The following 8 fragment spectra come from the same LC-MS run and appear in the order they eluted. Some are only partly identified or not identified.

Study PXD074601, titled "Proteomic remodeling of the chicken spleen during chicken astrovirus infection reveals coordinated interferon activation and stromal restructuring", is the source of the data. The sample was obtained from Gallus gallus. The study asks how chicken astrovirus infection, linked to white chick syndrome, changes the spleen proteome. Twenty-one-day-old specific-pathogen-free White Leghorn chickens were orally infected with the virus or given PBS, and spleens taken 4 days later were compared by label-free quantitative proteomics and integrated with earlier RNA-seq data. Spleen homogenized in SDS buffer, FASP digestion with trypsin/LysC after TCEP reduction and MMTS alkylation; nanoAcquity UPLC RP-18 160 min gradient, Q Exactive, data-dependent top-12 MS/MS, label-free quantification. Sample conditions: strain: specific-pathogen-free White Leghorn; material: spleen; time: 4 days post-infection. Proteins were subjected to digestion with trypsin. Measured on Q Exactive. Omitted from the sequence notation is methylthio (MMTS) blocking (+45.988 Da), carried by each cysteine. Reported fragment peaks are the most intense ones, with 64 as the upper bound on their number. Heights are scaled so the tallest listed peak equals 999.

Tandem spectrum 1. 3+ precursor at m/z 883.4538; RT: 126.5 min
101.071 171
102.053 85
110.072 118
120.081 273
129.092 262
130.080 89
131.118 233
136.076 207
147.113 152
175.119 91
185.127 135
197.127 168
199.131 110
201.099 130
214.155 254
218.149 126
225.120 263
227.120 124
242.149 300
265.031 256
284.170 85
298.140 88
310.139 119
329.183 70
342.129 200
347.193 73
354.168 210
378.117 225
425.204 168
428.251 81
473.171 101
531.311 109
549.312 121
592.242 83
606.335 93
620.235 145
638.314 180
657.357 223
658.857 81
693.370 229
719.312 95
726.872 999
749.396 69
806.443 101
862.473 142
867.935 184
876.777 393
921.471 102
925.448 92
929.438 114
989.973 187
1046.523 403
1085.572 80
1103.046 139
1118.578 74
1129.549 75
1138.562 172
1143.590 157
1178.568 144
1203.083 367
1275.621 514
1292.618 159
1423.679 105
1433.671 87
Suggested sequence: QLEALLEDERNSYAQNLQALEAK selected as M+2
Certainty: 0.99
Calculated mass: 2645.3297 Da
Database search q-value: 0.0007
Ion assignments:
101.071 171 a1
102.053 85 none
110.072 118 none
120.081 273 none
129.092 262 none
130.080 89 none
131.118 233 none
136.076 207 imm(Y)
147.113 152 y1
175.119 91 none
185.127 135 none
197.127 168 none
199.131 110 none
201.099 130 none
214.155 254 a2
218.149 126 y2
225.120 263 b2-NH3
227.120 124 none
242.149 300 b2
265.031 256 none
284.170 85 none
298.140 88 none
310.139 119 none
329.183 70 y3-H2O
342.129 200 none
347.193 73 y3
354.168 210 b3-NH3
378.117 225 none
425.204 168 b4-NH3
428.251 81 none
473.171 101 none
531.311 109 y5
549.312 121 none
592.242 83 none
606.335 93 none
620.235 145 none
638.314 180 none
657.357 223 none
658.857 81 none
693.370 229 none
719.312 95 none
726.872 999 none
749.396 69 none
806.443 101 none
862.473 142 none
867.935 184 y15²⁺
876.777 393 parent-H2O³⁺
921.471 102 none
925.448 92 y16²⁺
929.438 114 b16-NH3²⁺
989.973 187 y17²⁺
1046.523 403 y18²⁺
1085.572 80 y10
1103.046 139 y19²⁺
1118.578 74 none
1129.549 75 y20-H2O²⁺
1138.562 172 y20²⁺
1143.590 157 none
1178.568 144 none
1203.083 367 y21²⁺
1275.621 514 none
1292.618 159 none
1423.679 105 none
1433.671 87 none

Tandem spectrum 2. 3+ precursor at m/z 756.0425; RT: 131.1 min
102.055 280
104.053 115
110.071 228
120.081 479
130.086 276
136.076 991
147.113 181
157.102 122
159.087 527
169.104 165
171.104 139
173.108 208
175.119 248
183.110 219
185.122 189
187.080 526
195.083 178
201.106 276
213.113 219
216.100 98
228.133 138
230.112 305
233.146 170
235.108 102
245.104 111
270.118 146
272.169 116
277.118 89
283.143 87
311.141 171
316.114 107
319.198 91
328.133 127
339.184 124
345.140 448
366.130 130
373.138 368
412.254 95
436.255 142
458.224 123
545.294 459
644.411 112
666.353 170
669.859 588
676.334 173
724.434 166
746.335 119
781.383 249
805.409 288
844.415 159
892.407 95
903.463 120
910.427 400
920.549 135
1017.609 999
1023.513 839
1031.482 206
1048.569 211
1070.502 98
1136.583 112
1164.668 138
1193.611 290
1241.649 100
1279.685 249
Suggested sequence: EASLSFEYPPIQVQMPETAK selected as M+1
Certainty: 0.90
Calculated mass: 2264.1035 Da
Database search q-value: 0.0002
Ion assignments:
102.055 280 a1
104.053 115 imm(M)
110.071 228 none
120.081 479 imm(F)
130.086 276 y1-NH3
136.076 991 imm(Y)
147.113 181 y1
157.102 122 none
159.087 527 none
169.104 165 none
171.104 139 none
173.108 208 none
175.119 248 none
183.110 219 none
185.122 189 none
187.080 526 none
195.083 178 none
201.106 276 none
213.113 219 none
216.100 98 none
228.133 138 none
230.112 305 none
233.146 170 none
235.108 102 none
245.104 111 none
270.118 146 none
272.169 116 none
277.118 89 none
283.143 87 none
311.141 171 none
316.114 107 none
319.198 91 y3
328.133 127 none
339.184 124 none
345.140 448 none
366.130 130 none
373.138 368 none
412.254 95 none
436.255 142 int PPIQ
458.224 123 none
545.294 459 y5
644.411 112 none
666.353 170 none
669.859 588 y12²⁺
676.334 173 y6
724.434 166 none
746.335 119 b7-H2O
781.383 249 none
805.409 288 none
844.415 159 none
892.407 95 none
903.463 120 y8
910.427 400 none
920.549 135 none
1017.609 999 none
1023.513 839 none
1031.482 206 none
1048.569 211 none
1070.502 98 none
1136.583 112 none
1164.668 138 none
1193.611 290 none
1241.649 100 y11
1279.685 249 none

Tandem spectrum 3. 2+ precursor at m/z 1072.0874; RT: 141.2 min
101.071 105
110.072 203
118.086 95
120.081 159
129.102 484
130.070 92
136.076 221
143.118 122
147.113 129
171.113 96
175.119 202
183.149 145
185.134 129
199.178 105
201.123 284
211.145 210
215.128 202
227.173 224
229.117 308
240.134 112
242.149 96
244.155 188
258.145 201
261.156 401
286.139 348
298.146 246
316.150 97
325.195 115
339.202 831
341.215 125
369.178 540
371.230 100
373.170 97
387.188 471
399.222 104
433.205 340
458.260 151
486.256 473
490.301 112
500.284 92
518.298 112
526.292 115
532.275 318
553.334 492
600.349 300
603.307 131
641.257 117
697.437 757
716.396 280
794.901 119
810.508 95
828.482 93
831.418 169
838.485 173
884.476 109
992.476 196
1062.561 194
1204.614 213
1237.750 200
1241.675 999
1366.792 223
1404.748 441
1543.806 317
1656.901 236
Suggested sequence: DISAVLSSKPSLLDLAVGDNK selected as M+1
Certainty: 0.99
Calculated mass: 2141.1580 Da
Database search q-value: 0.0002
Ion assignments:
101.071 105 none
110.072 203 none
118.086 95 none
120.081 159 none
129.102 484 y1-H2O
130.070 92 none
136.076 221 none
143.118 122 none
147.113 129 y1
171.113 96 none
175.119 202 none
183.149 145 none
185.134 129 none
199.178 105 none
201.123 284 a2
211.145 210 none
215.128 202 none
227.173 224 none
229.117 308 b2
240.134 112 int SAV-H2O
242.149 96 none
244.155 188 none
258.145 201 int SAV
261.156 401 y2
286.139 348 none
298.146 246 none
316.150 97 b3
325.195 115 none
339.202 831 none
341.215 125 none
369.178 540 b4-H2O
371.230 100 int ISAV
373.170 97 none
387.188 471 b4
399.222 104 int DLAV
433.205 340 y4
458.260 151 a5
486.256 473 b5
490.301 112 none
500.284 92 none
518.298 112 none
526.292 115 none
532.275 318 y5
553.334 492 none
600.349 300 none
603.307 131 y6
641.257 117 none
697.437 757 none
716.396 280 y7
794.901 119 none
810.508 95 none
828.482 93 none
831.418 169 y8
838.485 173 none
884.476 109 b9-NH3
992.476 196 none
1062.561 194 none
1204.614 213 none
1237.750 200 none
1241.675 999 y12
1366.792 223 none
1404.748 441 none
1543.806 317 none
1656.901 236 y16

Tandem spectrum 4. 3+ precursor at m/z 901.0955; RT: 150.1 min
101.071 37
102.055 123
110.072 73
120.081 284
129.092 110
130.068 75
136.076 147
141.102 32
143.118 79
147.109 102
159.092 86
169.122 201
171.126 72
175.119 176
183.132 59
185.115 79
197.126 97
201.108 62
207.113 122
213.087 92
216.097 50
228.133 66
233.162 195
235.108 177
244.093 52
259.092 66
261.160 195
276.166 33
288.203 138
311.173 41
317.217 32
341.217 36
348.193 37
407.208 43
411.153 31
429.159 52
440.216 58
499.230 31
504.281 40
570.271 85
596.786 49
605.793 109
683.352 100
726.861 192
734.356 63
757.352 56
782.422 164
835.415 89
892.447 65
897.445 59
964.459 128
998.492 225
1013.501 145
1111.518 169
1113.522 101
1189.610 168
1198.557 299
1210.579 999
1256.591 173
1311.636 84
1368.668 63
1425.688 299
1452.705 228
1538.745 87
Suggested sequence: GISQEEFGSIEEALPDTDVLYMTR selected as M+1
Certainty: 0.90
Calculated mass: 2699.2636 Da
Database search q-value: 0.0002
Ion assignments:
101.071 37 imm(Q)
102.055 123 imm(E)
110.072 73 none
120.081 284 imm(F)
129.092 110 none
130.068 75 none
136.076 147 imm(Y)
141.102 32 none
143.118 79 a2
147.109 102 none
159.092 86 none
169.122 201 none
171.126 72 none
175.119 176 y1
183.132 59 none
185.115 79 none
197.126 97 none
201.108 62 none
207.113 122 none
213.087 92 none
216.097 50 none
228.133 66 none
233.162 195 none
235.108 177 none
244.093 52 none
259.092 66 none
261.160 195 none
276.166 33 y2
288.203 138 none
311.173 41 none
317.217 32 none
341.217 36 none
348.193 37 none
407.208 43 y3
411.153 31 none
429.159 52 int PDTD
440.216 58 y7-H2O²⁺
499.230 31 none
504.281 40 none
570.271 85 y4
596.786 49 y10-H2O²⁺
605.793 109 y10²⁺
683.352 100 y5
726.861 192 none
734.356 63 none
757.352 56 none
782.422 164 y6
835.415 89 none
892.447 65 none
897.445 59 y7
964.459 128 none
998.492 225 y8
1013.501 145 none
1111.518 169 none
1113.522 101 y9
1189.610 168 none
1198.557 299 none
1210.579 999 y10
1256.591 173 y22-H2O²⁺
1311.636 84 none
1368.668 63 none
1425.688 299 none
1452.705 228 none
1538.745 87 none

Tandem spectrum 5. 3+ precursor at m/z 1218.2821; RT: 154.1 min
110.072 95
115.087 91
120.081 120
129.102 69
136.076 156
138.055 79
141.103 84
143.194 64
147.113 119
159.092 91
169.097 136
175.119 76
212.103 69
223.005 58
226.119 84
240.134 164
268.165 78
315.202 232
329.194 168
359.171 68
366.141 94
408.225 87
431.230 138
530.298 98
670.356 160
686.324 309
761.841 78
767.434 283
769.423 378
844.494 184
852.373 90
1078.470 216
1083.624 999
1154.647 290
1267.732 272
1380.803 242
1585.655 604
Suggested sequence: CDSPATTLWAHNELPNFGGNVLLAPAAPAVYVPAK selected as M+2
Certainty: 0.55
Competing matches: none of these, probability 0.45
Ion assignments:
110.072 95 imm(H)
115.087 91 none
120.081 120 imm(F)
129.102 69 y1-H2O
136.076 156 imm(Y)
138.055 79 none
141.103 84 int PA-CO
143.194 64 none
147.113 119 y1
159.092 91 imm(W)
169.097 136 int PA
175.119 76 none
212.103 69 int PN
223.005 58 none
226.119 84 none
240.134 164 int APA
268.165 78 int PAV
315.202 232 y3
329.194 168 none
359.171 68 int PNF
366.141 94 none
408.225 87 int PAAPA
431.230 138 int PAVY
530.298 98 int PAVYV
670.356 160 int PATTLW
686.324 309 none
761.841 78 none
767.434 283 none
769.423 378 none
844.494 184 y8
852.373 90 none
1078.470 216 none
1083.624 999 y11
1154.647 290 y12
1267.732 272 y13
1380.803 242 y14
1585.655 604 b14

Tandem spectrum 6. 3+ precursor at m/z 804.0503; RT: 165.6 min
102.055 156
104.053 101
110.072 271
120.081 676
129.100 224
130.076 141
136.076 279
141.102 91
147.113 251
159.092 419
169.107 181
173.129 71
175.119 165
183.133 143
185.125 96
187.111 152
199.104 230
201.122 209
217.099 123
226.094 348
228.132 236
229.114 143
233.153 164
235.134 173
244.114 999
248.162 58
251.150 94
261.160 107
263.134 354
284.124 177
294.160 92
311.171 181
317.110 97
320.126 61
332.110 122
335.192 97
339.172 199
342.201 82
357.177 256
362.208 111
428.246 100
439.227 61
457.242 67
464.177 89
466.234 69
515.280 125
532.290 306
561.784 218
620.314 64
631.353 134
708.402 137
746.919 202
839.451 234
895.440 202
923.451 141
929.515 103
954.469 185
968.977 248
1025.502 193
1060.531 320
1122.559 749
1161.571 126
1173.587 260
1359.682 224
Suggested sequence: VYVIGSCGFDSIPADMGVLYTR selected as M+1
Certainty: 0.90
Calculated mass: 2408.1215 Da
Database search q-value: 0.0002
Ion assignments:
102.055 156 none
104.053 101 imm(M)
110.072 271 none
120.081 676 imm(F)
129.100 224 none
130.076 141 y2-NH3²⁺
136.076 279 imm(Y)
141.102 91 none
147.113 251 none
159.092 419 none
169.107 181 none
173.129 71 none
175.119 165 y1
183.133 143 none
185.125 96 none
187.111 152 none
199.104 230 none
201.122 209 none
217.099 123 none
226.094 348 none
228.132 236 none
229.114 143 none
233.153 164 none
235.134 173 none
244.114 999 none
248.162 58 none
251.150 94 none
261.160 107 none
263.134 354 b2
284.124 177 int PAD
294.160 92 none
311.171 181 none
317.110 97 none
320.126 61 int GFD
332.110 122 none
335.192 97 none
339.172 199 none
342.201 82 none
357.177 256 none
362.208 111 b3
428.246 100 none
439.227 61 y3
457.242 67 none
464.177 89 none
466.234 69 none
515.280 125 none
532.290 306 none
561.784 218 y10²⁺
620.314 64 none
631.353 134 none
708.402 137 y6
746.919 202 none
839.451 234 y7
895.440 202 none
923.451 141 none
929.515 103 none
954.469 185 y8
968.977 248 none
1025.502 193 y9
1060.531 320 none
1122.559 749 y10
1161.571 126 none
1173.587 260 none
1359.682 224 none

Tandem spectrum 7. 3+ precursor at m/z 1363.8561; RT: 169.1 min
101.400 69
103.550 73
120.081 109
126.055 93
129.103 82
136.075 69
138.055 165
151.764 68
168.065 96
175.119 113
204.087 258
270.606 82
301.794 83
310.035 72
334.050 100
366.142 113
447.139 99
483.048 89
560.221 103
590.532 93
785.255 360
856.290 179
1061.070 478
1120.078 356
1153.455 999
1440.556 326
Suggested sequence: CDSCVPGAYGFPHCEVGSCNPAGLVTADPSLAPGSCACR selected as M+2
Certainty: 0.60
Competing matches: none of these, probability 0.40
Ion assignments:
101.400 69 none
103.550 73 none
120.081 109 imm(F)
126.055 93 none
129.103 82 none
136.075 69 imm(Y)
138.055 165 none
151.764 68 none
168.065 96 none
175.119 113 y1
204.087 258 none
270.606 82 none
301.794 83 none
310.035 72 none
334.050 100 b3-H2O
366.142 113 none
447.139 99 none
483.048 89 b4-H2O
560.221 103 none
590.532 93 none
785.255 360 y7
856.290 179 y8
1061.070 478 none
1120.078 356 none
1153.455 999 y11
1440.556 326 y14

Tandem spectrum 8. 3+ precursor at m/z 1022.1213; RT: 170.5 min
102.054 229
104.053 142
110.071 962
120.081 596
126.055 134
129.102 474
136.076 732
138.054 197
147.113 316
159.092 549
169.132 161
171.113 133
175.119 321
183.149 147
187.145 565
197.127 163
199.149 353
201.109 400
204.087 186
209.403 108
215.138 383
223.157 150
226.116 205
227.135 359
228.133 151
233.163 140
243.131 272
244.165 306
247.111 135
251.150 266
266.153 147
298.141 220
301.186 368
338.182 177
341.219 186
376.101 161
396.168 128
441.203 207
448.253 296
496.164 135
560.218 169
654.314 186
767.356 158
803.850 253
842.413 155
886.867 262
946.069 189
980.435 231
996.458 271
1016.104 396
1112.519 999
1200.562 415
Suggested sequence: TLTSGGHAEHDGKPYCNHPCYAALFGPK selected as M+1
Certainty: 0.90
Calculated mass: 3062.3296 Da
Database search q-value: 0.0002
Ion assignments:
102.054 229 imm(E)
104.053 142 none
110.071 962 imm(H)
120.081 596 imm(F)
126.055 134 none
129.102 474 y1-H2O
136.076 732 imm(Y)
138.054 197 none
147.113 316 y1
159.092 549 none
169.132 161 none
171.113 133 none
175.119 321 none
183.149 147 none
187.145 565 a2
197.127 163 b2-H2O
199.149 353 none
201.109 400 none
204.087 186 none
209.403 108 none
215.138 383 b2
223.157 150 none
226.116 205 none
227.135 359 y2-NH3
228.133 151 none
233.163 140 none
243.131 272 none
244.165 306 y2
247.111 135 none
251.150 266 none
266.153 147 none
298.141 220 none
301.186 368 y3
338.182 177 none
341.219 186 none
376.101 161 none
396.168 128 none
441.203 207 none
448.253 296 y4
496.164 135 none
560.218 169 none
654.314 186 b7
767.356 158 b15-H2O²⁺
803.850 253 none
842.413 155 none
886.867 262 y15²⁺
946.069 189 none
980.435 231 none
996.458 271 none
1016.104 396 parent-NH3³⁺
1112.519 999 y10
1200.562 415 none